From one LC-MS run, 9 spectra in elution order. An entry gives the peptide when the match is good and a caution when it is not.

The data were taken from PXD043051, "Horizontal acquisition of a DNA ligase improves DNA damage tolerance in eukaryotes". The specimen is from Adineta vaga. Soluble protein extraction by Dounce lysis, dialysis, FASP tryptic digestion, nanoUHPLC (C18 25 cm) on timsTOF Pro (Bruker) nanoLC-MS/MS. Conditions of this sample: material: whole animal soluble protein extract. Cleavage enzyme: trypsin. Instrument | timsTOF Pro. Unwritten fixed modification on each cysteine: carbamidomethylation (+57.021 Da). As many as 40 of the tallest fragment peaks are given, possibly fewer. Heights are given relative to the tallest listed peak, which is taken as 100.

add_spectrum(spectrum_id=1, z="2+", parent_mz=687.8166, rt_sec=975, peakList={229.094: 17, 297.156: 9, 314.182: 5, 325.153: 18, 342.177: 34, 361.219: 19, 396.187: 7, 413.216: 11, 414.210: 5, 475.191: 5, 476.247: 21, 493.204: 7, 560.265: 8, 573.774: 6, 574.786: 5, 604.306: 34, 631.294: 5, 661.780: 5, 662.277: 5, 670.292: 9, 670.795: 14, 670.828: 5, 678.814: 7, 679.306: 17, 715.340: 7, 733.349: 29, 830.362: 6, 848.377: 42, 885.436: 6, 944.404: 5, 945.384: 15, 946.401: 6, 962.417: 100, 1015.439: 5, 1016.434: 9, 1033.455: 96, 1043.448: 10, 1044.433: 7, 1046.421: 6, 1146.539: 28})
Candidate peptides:
* NNLANDEQDSVR (0.99)
Identified fragments: y3 at 361.219, y4 at 476.247, y5 at 604.306, y6 at 733.349, y7 at 848.377, y8 at 962.417, y9 at 1033.455, y10 at 1146.539, y10^2 at 573.774, b2 at 229.094, b3 at 342.177, b4 at 413.216, y6-H2O at 715.340, y7-H2O at 830.362, y8-H2O at 944.404, y8-NH3 at 945.384, y9-H2O at 1015.439, y9-NH3 at 1016.434, b3-NH3 at 325.153, b4-NH3 at 396.187, a3 at 314.182, prec-H2O^2 at 678.814, prec-NH3^2 at 679.306

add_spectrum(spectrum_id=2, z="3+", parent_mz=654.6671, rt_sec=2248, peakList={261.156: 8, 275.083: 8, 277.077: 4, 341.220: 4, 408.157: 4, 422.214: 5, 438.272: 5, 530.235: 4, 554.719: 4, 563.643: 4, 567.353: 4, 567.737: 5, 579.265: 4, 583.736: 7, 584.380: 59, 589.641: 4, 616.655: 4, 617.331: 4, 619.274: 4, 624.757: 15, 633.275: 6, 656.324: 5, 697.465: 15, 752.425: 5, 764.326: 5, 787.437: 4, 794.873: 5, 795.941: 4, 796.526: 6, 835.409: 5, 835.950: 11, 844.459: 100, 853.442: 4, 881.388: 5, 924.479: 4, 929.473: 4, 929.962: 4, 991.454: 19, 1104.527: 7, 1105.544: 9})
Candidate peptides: no peptide assigned

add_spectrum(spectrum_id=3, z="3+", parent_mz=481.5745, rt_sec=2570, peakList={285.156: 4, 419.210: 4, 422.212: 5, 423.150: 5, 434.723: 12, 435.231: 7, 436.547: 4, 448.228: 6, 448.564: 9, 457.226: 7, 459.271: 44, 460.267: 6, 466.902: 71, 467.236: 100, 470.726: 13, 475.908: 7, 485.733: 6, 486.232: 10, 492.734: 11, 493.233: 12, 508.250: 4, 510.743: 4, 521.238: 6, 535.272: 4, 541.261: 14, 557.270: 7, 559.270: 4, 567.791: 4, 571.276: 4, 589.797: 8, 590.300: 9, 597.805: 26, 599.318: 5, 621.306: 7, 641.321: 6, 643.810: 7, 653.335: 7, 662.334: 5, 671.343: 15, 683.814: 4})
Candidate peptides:
* EAKEAAAYDAFQK as its M+1 isotope (0.65)
* other (0.35)
Identified fragments: y8^2 at 457.226, y9^2 at 492.734, y10^2 at 557.270, y11^2 at 621.306, b7 at 671.343, b10^2 at 510.743, y5-H2O at 590.300, y8-H2O^2 at 448.228, b7-H2O at 653.335, y9^2 13C at 493.233

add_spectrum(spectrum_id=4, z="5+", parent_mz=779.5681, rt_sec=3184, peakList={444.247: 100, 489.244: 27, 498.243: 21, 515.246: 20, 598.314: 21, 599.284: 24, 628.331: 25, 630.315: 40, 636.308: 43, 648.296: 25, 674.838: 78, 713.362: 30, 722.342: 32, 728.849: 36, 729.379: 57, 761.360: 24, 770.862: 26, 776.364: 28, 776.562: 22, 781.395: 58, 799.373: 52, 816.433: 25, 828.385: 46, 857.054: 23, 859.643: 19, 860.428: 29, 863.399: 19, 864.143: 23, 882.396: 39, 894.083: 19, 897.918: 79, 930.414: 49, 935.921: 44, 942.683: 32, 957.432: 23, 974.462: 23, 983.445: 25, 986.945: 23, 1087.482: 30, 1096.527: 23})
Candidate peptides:
* KPSDWVDDEKIDDPTETKPGDWDKPEHTADPEAK as its M+2 isotope (0.60)
* other (0.40)
Identified fragments: y4 at 444.247, y6 at 630.315, b6 at 713.362, b7 at 828.385, b16^2 at 935.921

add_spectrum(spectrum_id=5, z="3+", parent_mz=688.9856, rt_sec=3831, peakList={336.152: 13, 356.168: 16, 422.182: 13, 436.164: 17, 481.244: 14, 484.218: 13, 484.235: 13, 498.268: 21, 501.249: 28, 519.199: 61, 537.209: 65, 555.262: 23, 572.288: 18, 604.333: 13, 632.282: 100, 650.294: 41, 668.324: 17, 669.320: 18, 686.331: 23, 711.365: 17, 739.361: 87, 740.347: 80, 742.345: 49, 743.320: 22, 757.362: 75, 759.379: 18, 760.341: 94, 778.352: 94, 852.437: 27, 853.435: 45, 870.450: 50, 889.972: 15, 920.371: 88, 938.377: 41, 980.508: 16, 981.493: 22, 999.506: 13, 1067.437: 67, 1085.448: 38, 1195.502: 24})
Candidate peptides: no confident match

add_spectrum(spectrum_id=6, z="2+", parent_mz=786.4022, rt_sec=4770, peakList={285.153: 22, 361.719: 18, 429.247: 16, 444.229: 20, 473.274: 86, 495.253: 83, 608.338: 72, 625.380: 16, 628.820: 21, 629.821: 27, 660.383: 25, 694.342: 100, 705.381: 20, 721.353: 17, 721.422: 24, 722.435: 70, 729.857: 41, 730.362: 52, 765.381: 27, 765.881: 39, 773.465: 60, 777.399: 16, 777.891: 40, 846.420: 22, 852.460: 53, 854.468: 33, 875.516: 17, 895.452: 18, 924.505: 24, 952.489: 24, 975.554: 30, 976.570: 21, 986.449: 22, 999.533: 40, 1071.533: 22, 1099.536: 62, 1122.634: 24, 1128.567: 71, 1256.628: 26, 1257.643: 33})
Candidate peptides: unassigned

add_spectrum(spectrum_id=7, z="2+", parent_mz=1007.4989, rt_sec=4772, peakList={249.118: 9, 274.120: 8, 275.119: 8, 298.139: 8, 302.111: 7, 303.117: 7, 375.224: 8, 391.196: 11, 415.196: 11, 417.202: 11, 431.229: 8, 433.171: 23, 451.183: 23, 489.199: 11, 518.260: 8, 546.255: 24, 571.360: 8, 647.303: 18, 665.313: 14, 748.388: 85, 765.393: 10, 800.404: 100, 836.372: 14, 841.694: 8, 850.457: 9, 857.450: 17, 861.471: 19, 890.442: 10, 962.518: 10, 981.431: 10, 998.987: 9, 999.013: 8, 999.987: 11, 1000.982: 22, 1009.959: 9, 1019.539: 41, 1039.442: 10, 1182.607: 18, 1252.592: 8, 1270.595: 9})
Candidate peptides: unknown

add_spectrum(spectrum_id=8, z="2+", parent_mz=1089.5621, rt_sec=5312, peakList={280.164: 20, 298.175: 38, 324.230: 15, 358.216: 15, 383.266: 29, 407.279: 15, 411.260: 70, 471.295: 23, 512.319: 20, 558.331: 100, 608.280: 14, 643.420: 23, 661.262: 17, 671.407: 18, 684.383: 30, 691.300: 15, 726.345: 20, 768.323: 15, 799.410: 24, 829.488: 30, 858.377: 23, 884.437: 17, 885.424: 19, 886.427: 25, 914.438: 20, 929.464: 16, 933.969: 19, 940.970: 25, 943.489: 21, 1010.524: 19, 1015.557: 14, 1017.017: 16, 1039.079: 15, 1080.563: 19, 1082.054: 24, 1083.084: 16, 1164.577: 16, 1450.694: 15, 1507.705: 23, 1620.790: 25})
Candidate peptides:
* SPIIFIGTGEHIDDFELFK (0.40)
* other (0.60)
Identified fragments: y12 at 1450.694, y13 at 1507.705, y14 at 1620.790, y15^2 at 884.437, y16^2 at 940.970, b3 at 298.175, b4 at 411.260, b5 at 558.331, b6 at 671.407, b8 at 829.488, b10 at 1015.557, b16^2 at 886.427, b3-H2O at 280.164, b17-H2O^2 at 933.969, a4 at 383.266, a6 at 643.420, prec-H2O^2 at 1080.563, int PII at 324.230, int PIIF at 471.295

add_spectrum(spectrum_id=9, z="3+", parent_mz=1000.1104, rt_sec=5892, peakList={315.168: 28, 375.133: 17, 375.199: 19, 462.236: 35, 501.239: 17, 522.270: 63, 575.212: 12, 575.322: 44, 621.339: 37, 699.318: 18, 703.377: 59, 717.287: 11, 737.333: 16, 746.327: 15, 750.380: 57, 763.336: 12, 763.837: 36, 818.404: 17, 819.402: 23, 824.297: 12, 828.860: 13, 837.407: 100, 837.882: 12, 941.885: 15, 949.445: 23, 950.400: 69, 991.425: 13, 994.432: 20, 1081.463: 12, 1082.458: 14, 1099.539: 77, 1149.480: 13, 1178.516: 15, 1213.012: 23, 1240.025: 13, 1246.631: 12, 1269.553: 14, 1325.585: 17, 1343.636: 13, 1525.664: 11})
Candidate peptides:
* TNVFLQDMNDFAAMNEVYS(fo)EIFTDR (0.20)
* TNVFLQDMNDFAAMNEVYSEIFT(fo)DR (0.15)
* other (0.65)
These differ only in where the modification sits.
Identified fragments for the leading candidate: b3 at 315.168, b4 at 462.236, b5 at 575.322, b6 at 703.377, b7 at 818.404, b8 at 949.445, b10 at 1178.516, b11 at 1325.585, y10-NH3 at 1269.553, y14-NH3^2 at 828.860, y18-NH3^2 at 1082.458, prec-NH3^3 at 994.432, int QDM at 375.133